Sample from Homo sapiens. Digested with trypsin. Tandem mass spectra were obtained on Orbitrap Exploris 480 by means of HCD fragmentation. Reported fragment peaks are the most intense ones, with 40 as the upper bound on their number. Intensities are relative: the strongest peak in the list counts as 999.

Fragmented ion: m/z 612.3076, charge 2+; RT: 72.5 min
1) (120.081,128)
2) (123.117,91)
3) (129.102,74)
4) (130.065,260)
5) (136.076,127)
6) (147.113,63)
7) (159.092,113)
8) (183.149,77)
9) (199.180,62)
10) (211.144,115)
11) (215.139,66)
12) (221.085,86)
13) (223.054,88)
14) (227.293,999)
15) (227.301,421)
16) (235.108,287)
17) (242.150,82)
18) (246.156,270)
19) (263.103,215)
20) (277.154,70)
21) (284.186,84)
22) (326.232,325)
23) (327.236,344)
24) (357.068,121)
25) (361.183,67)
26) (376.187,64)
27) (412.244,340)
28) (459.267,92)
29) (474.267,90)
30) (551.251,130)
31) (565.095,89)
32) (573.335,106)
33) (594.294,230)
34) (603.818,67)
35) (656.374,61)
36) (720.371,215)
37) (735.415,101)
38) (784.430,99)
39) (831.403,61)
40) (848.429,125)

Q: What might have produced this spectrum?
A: DFLQM[+15.9949]VLDAR
Confidence: confident

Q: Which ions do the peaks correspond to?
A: 120.081 F immonium; 235.108 a2; 246.156 y2; 263.103 b2; 361.183 y3; 376.187 b3; 474.267 y4; 573.335 y5; 656.374 y6-CH4SO; 720.371 y6; 784.430 y7-CH4SO; 831.403 y7-NH3; 848.429 y7

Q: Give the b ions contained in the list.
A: b2 and b3.